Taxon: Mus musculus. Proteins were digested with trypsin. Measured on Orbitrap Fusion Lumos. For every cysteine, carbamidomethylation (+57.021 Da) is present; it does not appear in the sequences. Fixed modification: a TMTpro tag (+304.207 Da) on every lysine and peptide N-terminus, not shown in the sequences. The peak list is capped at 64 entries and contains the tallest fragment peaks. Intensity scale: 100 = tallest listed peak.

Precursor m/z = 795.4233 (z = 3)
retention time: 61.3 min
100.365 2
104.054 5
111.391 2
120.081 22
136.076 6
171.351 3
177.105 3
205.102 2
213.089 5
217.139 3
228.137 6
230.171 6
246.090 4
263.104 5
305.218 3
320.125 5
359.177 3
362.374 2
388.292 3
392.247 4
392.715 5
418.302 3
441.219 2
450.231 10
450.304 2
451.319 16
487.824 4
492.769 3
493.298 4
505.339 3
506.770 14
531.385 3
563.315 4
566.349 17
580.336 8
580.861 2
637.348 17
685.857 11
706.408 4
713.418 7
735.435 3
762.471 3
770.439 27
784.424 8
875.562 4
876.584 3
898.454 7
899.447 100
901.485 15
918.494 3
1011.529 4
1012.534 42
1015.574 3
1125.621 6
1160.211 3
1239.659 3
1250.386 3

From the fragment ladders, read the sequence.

The 3+ precursor ion, m/z 795.4233, has neutral mass 2383.248 Da.

y ions in order from the C-terminus, measured from water plus a proton (19.018):
y1 451.319: +432.301 = K(+304.21)
y2 566.349: +115.030 = D
y3 713.418: +147.069 = F
y4 770.439: +57.021 = G
y5 901.485: +131.046 = M
Intact peptide (MH+) less the final y ion: 1482.77 = a gap, left open

The b ladder begins at 1.007 (a proton) and is read from the N-terminus:
b1 392.247: +391.240 = S with the terminal +304.21
b2 493.298: +101.051 = T
b3 580.336: +87.038 = S
b4 637.348: +57.012 = G
b5 784.424: +147.076 = F
b6 899.447: +115.023 = D
b7 1012.534: +113.087 = L/I
b8 1125.621: +113.087 = L/I
b9 1239.659: +114.038 = N

Between the cleavages of b 1239.659 and y 901.485, by the precursor mass: 244.12 = a gap that may be F + P, or L/I + M (this step gives no order)

Partial sequence: STSGFDLLN[244.12 Da]MGFDK. L is written for L/I.

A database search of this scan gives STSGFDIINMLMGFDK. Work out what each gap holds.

244.12 Da is ML, whose residues add up to 244.125.
Its calculated mass is 2383.241 Da, and the precursor gives 2383.248.

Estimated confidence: high, 99%
Peak identities: {"451.319": "y1", "566.349": "y2", "713.418": "y3", "770.439": "y4", "901.485": "y5", "392.247": "b1", "493.298": "b2", "580.336": "b3", "637.348": "b4", "784.424": "b5", "899.447": "b6", "1012.534": "b7", "1125.621": "b8", "1239.659": "b9", "228.137": "internal IN", "246.090": "internal NM", "263.104": "internal FD", "320.125": "internal GFD", "359.177": "internal INM", "104.054": "imm(M)", "120.081": "imm(F)", "305.218": "whole tag"}